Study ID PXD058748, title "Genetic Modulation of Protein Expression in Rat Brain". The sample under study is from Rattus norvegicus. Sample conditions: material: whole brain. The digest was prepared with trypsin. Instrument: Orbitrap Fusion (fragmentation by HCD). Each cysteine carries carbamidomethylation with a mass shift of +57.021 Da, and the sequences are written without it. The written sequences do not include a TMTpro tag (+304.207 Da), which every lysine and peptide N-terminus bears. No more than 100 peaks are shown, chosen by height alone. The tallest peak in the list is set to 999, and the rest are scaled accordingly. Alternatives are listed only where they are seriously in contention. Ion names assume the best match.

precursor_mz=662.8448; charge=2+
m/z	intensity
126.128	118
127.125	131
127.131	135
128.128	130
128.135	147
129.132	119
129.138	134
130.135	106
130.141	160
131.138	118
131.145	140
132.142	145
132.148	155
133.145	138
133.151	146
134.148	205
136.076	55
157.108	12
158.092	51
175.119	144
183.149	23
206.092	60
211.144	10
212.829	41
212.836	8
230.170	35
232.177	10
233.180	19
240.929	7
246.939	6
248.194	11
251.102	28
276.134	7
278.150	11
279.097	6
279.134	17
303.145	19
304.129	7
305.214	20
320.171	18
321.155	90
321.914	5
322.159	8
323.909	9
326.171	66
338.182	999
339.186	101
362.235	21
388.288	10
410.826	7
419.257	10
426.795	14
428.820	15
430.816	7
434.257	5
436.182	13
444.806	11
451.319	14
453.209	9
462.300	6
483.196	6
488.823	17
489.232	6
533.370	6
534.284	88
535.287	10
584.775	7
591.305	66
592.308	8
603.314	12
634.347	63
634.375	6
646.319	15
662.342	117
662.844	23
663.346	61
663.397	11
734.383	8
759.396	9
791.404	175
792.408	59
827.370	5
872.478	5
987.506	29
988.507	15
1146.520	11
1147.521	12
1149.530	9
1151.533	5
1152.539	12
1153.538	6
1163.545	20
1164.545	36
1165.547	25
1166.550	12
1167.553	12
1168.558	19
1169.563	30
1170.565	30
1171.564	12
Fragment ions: 175.119 y1, 338.182 y2, 453.209 y3, 734.383 y6, 791.404 y7, 362.235 b1, 419.257 b2, 534.284 b3, 591.305 b4, 759.396 b6, 872.478 b7, 987.506 b8, 157.108 y1-H2O, 158.092 y1-NH3, 320.171 y2-H2O, 321.155 y2-NH3, 436.182 y3-NH3, 646.319 y5-NH3, 662.844 prec²⁺, 183.149 internal PI-CO, 211.144 internal PI, 251.102 internal DY-CO, 279.097 internal DY, 326.171 internal PID, 489.232 internal PIDY, 136.076 immonium Y, 305.214 tag ion, 126.128 reporter ion, 127.125 reporter ion, 127.131 reporter ion, 128.128 reporter ion, 128.135 reporter ion, 129.132 reporter ion, 129.138 reporter ion, 130.135 reporter ion, 130.141 reporter ion, 131.138 reporter ion, 131.145 reporter ion, 132.142 reporter ion, 132.148 reporter ion, 133.145 reporter ion, 133.151 reporter ion, 134.148 reporter ion, 322.159 y2-NH3 iso1, 339.186 y2 iso1, 535.287 b3 iso1, 592.308 b4 iso1, 792.408 y7 iso1, 988.507 b8 iso1
Best hit: GGDGAPIDYR
Assignment confidence: confident, 99%
Mods: only the fixed ones; Formula: C51[13C]7H90N14[15N]2O19; Calculated mass: 1323.6744 Da; Share of listed intensity explained: 83%; Source protein: RNA binding motif protein 6 (Rbm6, A0A8I6A326); Protein's organism: Rattus norvegicus